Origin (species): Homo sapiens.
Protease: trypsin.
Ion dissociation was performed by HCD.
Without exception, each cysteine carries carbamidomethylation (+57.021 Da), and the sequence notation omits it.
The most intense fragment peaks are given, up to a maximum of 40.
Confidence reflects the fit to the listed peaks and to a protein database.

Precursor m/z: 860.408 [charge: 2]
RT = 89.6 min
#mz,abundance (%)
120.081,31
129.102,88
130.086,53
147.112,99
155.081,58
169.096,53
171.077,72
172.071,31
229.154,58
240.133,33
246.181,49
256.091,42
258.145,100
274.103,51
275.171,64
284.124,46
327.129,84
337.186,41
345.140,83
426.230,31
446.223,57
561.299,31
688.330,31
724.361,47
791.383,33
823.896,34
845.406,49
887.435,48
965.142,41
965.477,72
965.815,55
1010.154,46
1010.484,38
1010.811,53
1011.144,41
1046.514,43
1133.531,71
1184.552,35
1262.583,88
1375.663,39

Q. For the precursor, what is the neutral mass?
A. M = (m/z − 1.00728) × 2 = 1718.801 Da.

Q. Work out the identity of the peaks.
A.
- 147.112: y(1) +K
- 246.181: y(2) +V
- 561.299: y(4) +WE
- 724.361: y(5) +Y
- 1046.514: y(8) +GQH
- 1133.531: y(9) +S
- 1262.583: y(10) +E
- 1375.663: y(11) +I
- 688.330: y(11) 2+
- 274.103: b(3) +GDT
- 345.140: b(4) +A
- 129.102: y(1)-H2O
- 130.086: y(1)-NH3
- 229.154: y(2)-NH3
- 256.091: b(3)-H2O
- 327.129: b(4)-H2O

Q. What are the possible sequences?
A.
  GDTAIESGQHYWEVK (probable, 90%)

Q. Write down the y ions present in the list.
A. y1, y2, y4, y5, y8, y9, y10 and y11.

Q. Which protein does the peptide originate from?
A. FSD1-like protein (FSD1L, Q9BXM9), residues 376 to 390.

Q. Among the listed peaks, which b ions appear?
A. b3 and b4.